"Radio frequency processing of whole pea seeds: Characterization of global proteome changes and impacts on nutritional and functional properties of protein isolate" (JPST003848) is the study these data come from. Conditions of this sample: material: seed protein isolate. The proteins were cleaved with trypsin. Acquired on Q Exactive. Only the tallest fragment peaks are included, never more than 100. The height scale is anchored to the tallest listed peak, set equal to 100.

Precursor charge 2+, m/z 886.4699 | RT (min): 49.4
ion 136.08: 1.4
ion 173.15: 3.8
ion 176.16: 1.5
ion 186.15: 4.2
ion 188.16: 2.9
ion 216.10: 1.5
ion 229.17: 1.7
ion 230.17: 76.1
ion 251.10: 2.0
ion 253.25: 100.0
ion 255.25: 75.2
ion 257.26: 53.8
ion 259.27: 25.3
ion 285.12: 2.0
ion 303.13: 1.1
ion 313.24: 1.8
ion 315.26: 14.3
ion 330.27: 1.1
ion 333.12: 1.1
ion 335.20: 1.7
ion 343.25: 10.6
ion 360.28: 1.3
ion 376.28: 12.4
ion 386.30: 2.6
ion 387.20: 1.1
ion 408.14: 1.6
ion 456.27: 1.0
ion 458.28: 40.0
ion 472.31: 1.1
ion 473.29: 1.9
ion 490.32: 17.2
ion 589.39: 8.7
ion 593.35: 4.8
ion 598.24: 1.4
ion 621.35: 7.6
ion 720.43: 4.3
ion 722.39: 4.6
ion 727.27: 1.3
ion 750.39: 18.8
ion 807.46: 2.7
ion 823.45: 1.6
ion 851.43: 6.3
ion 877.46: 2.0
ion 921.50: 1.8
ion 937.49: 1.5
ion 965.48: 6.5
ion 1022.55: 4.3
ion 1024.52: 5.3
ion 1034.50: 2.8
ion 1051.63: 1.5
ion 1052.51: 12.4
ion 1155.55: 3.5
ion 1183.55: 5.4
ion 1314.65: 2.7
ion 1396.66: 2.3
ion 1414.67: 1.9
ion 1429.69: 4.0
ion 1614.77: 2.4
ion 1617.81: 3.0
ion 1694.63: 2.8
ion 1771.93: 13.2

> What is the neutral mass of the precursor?
That works out to 1770.925 Da: (m/z − 1.00728) × 2.

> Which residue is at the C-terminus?
Lysine (K).

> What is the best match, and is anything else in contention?
(tmt)-IDYETNSMVNK(tmt)
Conf.: 99%

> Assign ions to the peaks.
| m/z | ion |
|---|---|
| 376.28 | y(1) +K(tmt) |
| 490.32 | y(2) +N |
| 589.39 | y(3) +V |
| 720.43 | y(4) +M |
| 807.46 | y(5) +S |
| 921.50 | y(6) +N |
| 1022.55 | y(7) +T |
| 1314.65 | y(9) +YE |
| 1429.69 | y(10) +D |
| 343.25 | b(1) +(tmt)-I |
| 458.28 | b(2) +D |
| 621.35 | b(3) +Y |
| 750.39 | b(4) +E |
| 851.43 | b(5) +T |
| 965.48 | b(6) +N |
| 1052.51 | b(7) +S |
| 1183.55 | b(8) +M |
| 1396.66 | b(10) +VN |
| 472.31 | y(2)-H2O |
| 473.29 | y(2)-NH3 |
| 1034.50 | b(7)-H2O |
| 315.26 | a(1) |
| 593.35 | a(3) |
| 722.39 | a(4) |
| 823.45 | a(5) |
| 937.49 | a(6) |
| 1024.52 | a(7) |
| 1155.55 | a(8) |
| 877.46 | precursor-H2O++ |
| 1771.93 | precursor |
| 285.12 | internal TNS-H2O |
| 303.13 | internal TNS |
| 333.12 | internal NSM |
| 408.14 | internal DYE |
| 136.08 | Y immonium |
| 230.17 | intact tag |

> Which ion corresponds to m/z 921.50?
The peak at m/z 921.50 is the ion y(6), which here means the last 6 residues (NSMVNK), charge 1+.

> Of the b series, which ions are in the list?
b1, b2, b3, b4, b5, b6, b7, b8 and b10.